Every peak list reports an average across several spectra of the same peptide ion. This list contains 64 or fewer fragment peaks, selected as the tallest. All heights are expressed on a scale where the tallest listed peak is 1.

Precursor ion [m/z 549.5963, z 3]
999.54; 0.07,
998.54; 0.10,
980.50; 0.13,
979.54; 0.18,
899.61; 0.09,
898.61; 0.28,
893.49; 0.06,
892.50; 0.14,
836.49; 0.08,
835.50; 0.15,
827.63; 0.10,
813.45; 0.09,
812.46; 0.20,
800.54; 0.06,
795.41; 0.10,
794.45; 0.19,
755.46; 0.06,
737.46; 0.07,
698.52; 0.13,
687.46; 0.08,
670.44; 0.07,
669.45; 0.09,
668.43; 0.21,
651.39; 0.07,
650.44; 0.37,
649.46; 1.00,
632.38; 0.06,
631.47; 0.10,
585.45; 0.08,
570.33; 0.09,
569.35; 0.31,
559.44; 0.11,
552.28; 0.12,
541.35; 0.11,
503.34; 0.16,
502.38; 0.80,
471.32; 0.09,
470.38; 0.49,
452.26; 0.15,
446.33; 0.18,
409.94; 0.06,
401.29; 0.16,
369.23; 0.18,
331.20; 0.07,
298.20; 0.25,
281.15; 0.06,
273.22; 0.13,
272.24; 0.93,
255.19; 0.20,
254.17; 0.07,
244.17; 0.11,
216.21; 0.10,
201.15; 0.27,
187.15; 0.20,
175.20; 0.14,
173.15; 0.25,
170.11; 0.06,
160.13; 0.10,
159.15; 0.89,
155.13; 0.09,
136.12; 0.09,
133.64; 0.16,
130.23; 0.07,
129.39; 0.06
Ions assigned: 159.15 imm. W; 175.20 y1; 254.17 y2-H2O; 255.19 y2-NH3; 272.24 y2; 281.15 b2-NH3; 298.20 b2; 369.23 b3; 401.29 y3; 452.26 b4-H2O; 470.38 b4; 471.32 b4 isotope; 502.38 y4; 503.34 y4 isotope; 541.35 a5; 569.35 b5; 570.33 b5 isotope; 649.46 y5; 650.44 y5 isotope; 668.43 b6; 669.45 b6 isotope; 755.46 b7; 794.45 b8-H2O; 795.41 b8-H2O isotope; 812.46 b8; 813.45 b8 isotope; 835.50 y6; 836.49 y6 isotope; 892.50 y7; 893.49 y7 isotope; 979.54 y8; 980.50 y8 isotope; 998.54 b9; 999.54 b9 isotope
Top hit: C[Carbamidomethyl]HATVVSGWFTEPR
Match probability: 0.99
Modifications: carbamidomethylation on C1; Molecular formula: C73H107N21O21S; Calculated mass: 1645.7671 Da; Matched intensity: 71%; Cleavages seen: 12 of 13; Stretches of unproven order: C1-H2

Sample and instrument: Sample origin: Zea mays. Fragmentation | HCD. Low-resolution MS/MS; allow 0.5 m/z on fragment masses.